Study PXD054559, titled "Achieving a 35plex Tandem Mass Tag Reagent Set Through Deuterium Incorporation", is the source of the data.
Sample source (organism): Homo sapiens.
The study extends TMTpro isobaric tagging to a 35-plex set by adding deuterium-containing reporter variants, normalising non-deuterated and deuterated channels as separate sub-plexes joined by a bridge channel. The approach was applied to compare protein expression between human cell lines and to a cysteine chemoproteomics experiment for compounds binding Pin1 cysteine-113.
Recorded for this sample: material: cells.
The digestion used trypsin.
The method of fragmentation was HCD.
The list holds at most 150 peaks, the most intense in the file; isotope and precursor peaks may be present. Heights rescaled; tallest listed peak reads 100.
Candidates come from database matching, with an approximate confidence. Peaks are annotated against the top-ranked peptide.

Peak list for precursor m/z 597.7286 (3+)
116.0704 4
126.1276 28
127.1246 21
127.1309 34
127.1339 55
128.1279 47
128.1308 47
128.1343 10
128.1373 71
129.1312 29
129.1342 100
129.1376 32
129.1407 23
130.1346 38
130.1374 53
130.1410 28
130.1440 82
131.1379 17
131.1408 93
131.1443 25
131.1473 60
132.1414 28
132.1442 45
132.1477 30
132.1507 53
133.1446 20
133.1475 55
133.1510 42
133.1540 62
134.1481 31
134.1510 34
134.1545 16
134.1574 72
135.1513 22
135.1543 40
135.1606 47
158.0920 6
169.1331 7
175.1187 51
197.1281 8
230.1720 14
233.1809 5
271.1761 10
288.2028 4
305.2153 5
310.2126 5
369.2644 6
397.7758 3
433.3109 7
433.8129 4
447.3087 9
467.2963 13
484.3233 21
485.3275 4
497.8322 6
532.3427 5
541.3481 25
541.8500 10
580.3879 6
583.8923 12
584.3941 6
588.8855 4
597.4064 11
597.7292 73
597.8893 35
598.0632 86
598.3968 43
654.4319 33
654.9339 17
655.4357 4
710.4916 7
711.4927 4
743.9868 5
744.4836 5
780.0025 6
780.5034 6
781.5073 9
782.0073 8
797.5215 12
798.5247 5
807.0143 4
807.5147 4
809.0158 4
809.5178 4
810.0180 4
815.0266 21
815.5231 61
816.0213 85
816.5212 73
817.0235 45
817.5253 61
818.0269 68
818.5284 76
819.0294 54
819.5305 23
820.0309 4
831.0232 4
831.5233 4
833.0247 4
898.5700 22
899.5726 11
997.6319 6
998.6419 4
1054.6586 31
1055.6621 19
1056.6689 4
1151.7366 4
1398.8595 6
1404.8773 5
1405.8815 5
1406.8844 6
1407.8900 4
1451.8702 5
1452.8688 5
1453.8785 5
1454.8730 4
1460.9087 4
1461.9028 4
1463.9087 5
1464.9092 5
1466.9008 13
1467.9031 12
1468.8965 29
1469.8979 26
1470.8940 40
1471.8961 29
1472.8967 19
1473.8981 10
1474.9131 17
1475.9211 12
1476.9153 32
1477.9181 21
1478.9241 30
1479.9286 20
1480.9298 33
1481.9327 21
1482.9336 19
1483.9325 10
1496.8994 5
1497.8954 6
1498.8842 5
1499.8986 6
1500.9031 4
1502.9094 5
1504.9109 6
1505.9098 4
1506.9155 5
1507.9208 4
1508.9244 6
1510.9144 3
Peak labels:
129.1342: reporter
131.1408: reporter
598.0632: prec+++ isotope
130.1440: reporter
597.7292: prec+++
134.1574: reporter
128.1373: reporter
133.1540: reporter
131.1473: reporter
133.1475: reporter
127.1339: reporter
130.1374: reporter
132.1507: reporter
175.1187: y1
128.1308: reporter
135.1606: reporter
128.1279: reporter
132.1442: reporter
598.3968: prec+++ 2nd isotope
133.1510: reporter
135.1543: reporter
130.1346: reporter
127.1309: reporter
134.1510: reporter
654.4319: b7++
129.1376: reporter
1054.6586: y10
134.1481: reporter
132.1477: reporter
129.1312: reporter
132.1414: reporter
130.1410: reporter
126.1276: reporter
541.3481: b5++
131.1443: reporter
129.1407: reporter
135.1513: reporter
898.5700: y8
127.1246: reporter
484.3233: y4
133.1446: reporter
1055.6621: y10 isotope
654.9339: b7++ isotope
131.1379: reporter
134.1545: reporter
467.2963: y4-NH3
797.5215: y7
899.5726: y8 isotope
271.1761: y2-NH3
128.1343: reporter
541.8500: b5++ isotope
447.3087: b3++
710.4916: y6
369.2644: b1++
158.0920: y1-NH3
580.3879: y5-NH3
497.8322: b4++
997.6319: y9
798.5247: y7 isotope
744.4836: b9-NH3++ isotope
310.2126: int. LPV
743.9868: b9-NH3++
305.2153: cleaved tag
532.3427: b5-H2O++
588.8855: b6-H2O++
485.3275: y4 isotope
288.2028: y2
1056.6689: y10 2nd isotope
998.6419: y9 isotope
711.4927: y6 isotope
655.4357: b7++ 2nd isotope
397.7758: b2++
Peptide: (tmtpro)-K(tmtpro)GVTSILPVLR
Assignment confidence: 99%
Modifications: a TMTpro tag on the N-terminus and a TMTpro tag on K1 | Formula: C70[13C]14H149N17[15N]4O20 | Theoretical neutral mass: 1790.1639 Da | Mass error: +0.0 ppm | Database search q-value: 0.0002 | From protein: Stalled ribosome sensor GCN1 (GCN1, Q92616) | Location: 2259-2269 | Taxon: Homo sapiens | Precursor neutral mass: 1790.164 Da